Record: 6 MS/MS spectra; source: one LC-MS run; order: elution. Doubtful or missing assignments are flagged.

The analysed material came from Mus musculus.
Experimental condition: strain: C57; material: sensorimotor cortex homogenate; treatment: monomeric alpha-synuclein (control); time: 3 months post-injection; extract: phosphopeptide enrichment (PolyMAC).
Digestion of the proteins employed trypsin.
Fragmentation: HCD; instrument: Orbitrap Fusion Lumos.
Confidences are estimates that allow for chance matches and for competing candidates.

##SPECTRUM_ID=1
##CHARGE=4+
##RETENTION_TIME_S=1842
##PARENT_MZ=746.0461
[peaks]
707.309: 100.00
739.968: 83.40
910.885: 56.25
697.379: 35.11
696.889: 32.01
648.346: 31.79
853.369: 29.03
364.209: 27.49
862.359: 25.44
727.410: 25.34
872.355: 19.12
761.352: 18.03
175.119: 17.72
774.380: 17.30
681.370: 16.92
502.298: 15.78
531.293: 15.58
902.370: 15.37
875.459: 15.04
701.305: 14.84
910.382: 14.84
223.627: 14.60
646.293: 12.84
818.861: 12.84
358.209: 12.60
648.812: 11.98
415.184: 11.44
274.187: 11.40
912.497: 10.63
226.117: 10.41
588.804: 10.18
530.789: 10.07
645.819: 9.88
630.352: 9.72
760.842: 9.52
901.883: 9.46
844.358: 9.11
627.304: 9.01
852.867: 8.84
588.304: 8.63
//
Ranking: none found
Measured neutral mass: 2980.155 Da

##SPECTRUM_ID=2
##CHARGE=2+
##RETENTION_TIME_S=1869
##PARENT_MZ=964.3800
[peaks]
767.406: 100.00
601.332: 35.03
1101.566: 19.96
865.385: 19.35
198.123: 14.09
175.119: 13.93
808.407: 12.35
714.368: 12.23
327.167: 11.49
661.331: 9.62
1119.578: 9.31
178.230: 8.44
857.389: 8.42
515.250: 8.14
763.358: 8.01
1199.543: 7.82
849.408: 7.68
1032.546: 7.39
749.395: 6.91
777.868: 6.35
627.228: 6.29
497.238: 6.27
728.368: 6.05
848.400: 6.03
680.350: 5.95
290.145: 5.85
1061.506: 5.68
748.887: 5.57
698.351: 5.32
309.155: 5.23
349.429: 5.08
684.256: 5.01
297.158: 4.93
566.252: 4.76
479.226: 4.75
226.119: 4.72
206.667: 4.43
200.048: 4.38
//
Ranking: {"TSSKES(ph)S(ph)PVPS(ph)PTLDR": 0.15, "TS(ph)SKESS(ph)PVPS(ph)PTLDR": 0.15, "TSS(ph)KESS(ph)PVPS(ph)PTLDR": 0.15, "T(ph)SSKESS(ph)PVPS(ph)PTLDR": 0.10}
Same sequence; the site is what is uncertain.
Measured neutral mass: 1926.745 Da
Matched peaks (first sequence):
- 175.119: y1
- 290.145: y2
- 515.250: b5-H2O
- 601.332: y5
- 767.406: y7-H3PO4
- 865.385: y7
- 1061.506: y9

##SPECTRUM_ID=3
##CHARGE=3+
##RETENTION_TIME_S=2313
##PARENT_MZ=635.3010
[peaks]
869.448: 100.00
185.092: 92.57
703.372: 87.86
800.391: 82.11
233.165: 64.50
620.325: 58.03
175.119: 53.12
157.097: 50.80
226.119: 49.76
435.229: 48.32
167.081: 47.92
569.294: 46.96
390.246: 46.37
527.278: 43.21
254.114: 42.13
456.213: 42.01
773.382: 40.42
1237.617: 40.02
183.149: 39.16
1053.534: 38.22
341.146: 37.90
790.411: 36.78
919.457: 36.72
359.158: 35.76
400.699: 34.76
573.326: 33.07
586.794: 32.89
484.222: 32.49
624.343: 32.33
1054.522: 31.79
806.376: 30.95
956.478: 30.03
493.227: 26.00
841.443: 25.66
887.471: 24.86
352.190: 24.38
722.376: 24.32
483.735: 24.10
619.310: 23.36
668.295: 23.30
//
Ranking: {"PSSSPIPSPSPS(ph)PTDSKR": 0.95, "PSSSPIPSPS(ph)PSPTDSKR": 0.05}
Same sequence; the site is what is uncertain.
Species: Mus musculus
Measured neutral mass: 1902.881 Da
Matched peaks (first sequence):
- 157.097: a2
- 167.081: b2-H2O
- 175.119: y1
- 185.092: b2
- 254.114: b3-H2O
- 341.146: b4-H2O
- 352.190: y6++
- 359.158: b4
- 390.246: y3
- 435.229: y8-H3PO4++
- 456.213: b5
- 484.222: y8++
- 569.294: b6
- 619.310: y12-H3PO4++
- 668.295: y12++
- 703.372: y6
- 869.448: y8-H3PO4
- 919.457: b10-H2O
- 956.478: y9-H3PO4
- 1053.534: y10-H3PO4
- 1237.617: y12-H3PO4

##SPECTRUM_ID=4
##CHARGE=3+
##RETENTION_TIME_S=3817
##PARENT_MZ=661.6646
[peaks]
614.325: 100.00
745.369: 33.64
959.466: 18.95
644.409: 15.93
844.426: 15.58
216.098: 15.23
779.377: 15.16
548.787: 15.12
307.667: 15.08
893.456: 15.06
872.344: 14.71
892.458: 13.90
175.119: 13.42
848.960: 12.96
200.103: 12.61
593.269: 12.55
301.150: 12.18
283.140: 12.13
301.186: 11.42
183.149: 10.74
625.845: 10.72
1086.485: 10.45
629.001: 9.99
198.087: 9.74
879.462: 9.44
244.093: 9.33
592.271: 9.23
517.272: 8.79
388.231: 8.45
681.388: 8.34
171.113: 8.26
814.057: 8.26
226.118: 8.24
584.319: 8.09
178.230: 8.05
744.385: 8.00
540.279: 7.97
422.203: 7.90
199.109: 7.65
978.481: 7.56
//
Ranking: {"FNEVVS(ph)ALKDGKPEVNR as its M+1 isotope": 0.60}
Measured neutral mass: 1981.972 Da (M+1 peak)
Matched peaks:
- 175.119: y1
- 301.150: internal KDG
- 307.667: y5++
- 388.231: y3
- 517.272: y4
- 592.271: b10++
- 614.325: y5

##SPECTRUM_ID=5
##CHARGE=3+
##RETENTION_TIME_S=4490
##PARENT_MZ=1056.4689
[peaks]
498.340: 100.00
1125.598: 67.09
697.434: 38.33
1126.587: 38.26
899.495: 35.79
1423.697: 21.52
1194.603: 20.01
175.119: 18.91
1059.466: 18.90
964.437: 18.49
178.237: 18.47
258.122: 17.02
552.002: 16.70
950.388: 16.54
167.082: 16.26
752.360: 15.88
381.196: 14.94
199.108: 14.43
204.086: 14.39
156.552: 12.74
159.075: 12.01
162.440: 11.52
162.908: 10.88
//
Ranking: {"WALSTEDANASDPSAEGTAS(ph)PESDAQPLIR as its M+1 isotope": 0.85}
Species: Mus musculus
Measured neutral mass: 3166.385 Da (M+1 peak)
Matched peaks:
- 159.075: internal AS
- 175.119: y1
- 258.122: b2
- 498.340: y4
- 697.434: y6
- 899.495: y8
- 1059.466: b10
- 1125.598: y10
- 1194.603: y11-H3PO4

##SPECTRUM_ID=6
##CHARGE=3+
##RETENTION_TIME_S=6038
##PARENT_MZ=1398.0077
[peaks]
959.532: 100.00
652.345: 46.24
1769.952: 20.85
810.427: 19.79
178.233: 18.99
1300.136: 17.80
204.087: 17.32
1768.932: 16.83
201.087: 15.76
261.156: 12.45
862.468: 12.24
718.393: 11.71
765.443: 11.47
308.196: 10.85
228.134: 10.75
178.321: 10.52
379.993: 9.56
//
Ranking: {"SQQQKPEEEAVSSSQS(ph)PTATEIPGPLGSGLMPPLPFFNK as its M+1 isotope": 0.25, "SQQQKPEEEAVS(ph)SSQSPTATEIPGPLGSGLMPPLPFFNK as its M+1 isotope": 0.05, "S(ph)QQQKPEEEAVSSSQSPTATEIPGPLGSGLMPPLPFFNK as its M+1 isotope": 0.05, "SQQQKPEEEAVSS(ph)SQSPTATEIPGPLGSGLMPPLPFFNK as its M+1 isotope": 0.05}
Same sequence; the site is what is uncertain.
Measured neutral mass: 4191.001 Da (M+1 peak)
Matched peaks (first sequence):
- 201.087: internal EA
- 261.156: y2
- 308.196: internal PPL
- 652.345: y5
- 765.443: y6
- 862.468: y7
- 959.532: y8
- 1768.932: y17